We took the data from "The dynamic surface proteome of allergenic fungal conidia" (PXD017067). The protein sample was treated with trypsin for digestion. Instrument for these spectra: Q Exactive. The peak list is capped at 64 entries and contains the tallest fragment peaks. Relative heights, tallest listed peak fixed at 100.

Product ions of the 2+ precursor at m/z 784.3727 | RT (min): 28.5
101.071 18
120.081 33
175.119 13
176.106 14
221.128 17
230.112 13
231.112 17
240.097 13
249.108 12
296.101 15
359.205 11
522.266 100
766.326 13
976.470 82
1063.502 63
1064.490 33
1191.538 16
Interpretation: FTQQSPLEDYPSR (secure, 99%)
Precursor mass error: -0.4 ppm | Share of listed intensity explained: 82% | Cleavages seen: 6 of 12 | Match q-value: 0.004 | Protein match: Amidase, putative (AFUA_5G10490, Q4WV20) | Location: 457-469 | Neutral mass: 1566.731 Da | Order not fixed by the main ion series: F1-Q4, P6-L7, E8-D9, P11-S12
Annotation:
175.119  y1
359.205  y3
522.266  y4
766.326  y6
976.470  y8
1063.502  y9
231.112  b2-H2O
1191.538  b10-H2O
221.128  a2
230.112  int TQ
101.071  imm. Q
120.081  imm. F